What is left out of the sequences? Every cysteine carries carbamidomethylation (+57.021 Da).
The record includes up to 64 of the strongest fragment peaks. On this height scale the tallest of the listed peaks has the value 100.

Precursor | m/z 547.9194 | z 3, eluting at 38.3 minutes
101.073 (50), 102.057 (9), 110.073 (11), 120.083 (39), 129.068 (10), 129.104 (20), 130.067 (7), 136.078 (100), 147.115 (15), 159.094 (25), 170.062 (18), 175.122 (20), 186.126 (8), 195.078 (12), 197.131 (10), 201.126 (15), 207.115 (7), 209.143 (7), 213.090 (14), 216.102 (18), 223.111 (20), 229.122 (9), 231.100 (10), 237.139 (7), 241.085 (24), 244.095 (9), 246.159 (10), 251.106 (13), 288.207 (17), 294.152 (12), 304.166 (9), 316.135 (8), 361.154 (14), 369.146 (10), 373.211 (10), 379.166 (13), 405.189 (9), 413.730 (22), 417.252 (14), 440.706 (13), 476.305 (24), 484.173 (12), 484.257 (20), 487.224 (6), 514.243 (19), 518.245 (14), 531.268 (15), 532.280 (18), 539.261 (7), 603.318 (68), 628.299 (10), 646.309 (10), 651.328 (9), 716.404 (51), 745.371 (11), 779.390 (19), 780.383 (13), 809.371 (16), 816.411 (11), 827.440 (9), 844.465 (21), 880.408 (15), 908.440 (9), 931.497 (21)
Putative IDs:
#1 EEQDLFAYQSHM[Oxidation]K, probability 0.99
PTMs: oxidation on M12 | Elemental formula: C71H104N18O25S | Calculated mass: 1640.7141 Da | Precursor mass error: +13.6 ppm | Source protein: acetyl-CoA C-acetyltransferase (RAK27_11095, A0AAW9K0D9) | Location: 173-185 | Species: Carnobacterium maltaromaticum | Stretches of unproven order: E1-Q3, D4-L5, S10-H11
Identified fragments: 136.078 (Imm-Y) | 101.073 (Imm-Q) | 120.083 (Imm-F) | 241.085 (b2-H2O) | 129.104 (y1-H2O) | 514.243 (y8++) | 809.371 (y6) | 880.408 (y7) | 147.115 (y1) | 518.245 (y4) | 440.706 (y7++) | 484.173 (b4-H2O) | 294.152 (y2) | 816.411 (y7-CH4SO) | 110.073 (Imm-H) | 745.371 (y6-CH4SO) | 231.100 (a2) | 646.309 (y5) | 369.146 (b3-H2O) | 628.299 (y10++) | 405.189 (y6++) | 102.057 (a1)
Probable second peptide in the scan: YSQIADEIR (2+), giving 175.122 (y1) | 251.106 (b2) | 288.207 (y2) | 379.166 (b3) | 417.252 (y3) | 532.280 (y4) | 603.318 (y5) | 716.404 (y6) | 844.465 (y7) | 931.497 (y8)

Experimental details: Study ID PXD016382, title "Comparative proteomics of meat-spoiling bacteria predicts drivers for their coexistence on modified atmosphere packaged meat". Experimental condition: material: bacterial cells; medium: meat simulation medium; time: exponential growth phase. The protease here was trypsin. Setup: Q Exactive HF-X, HCD.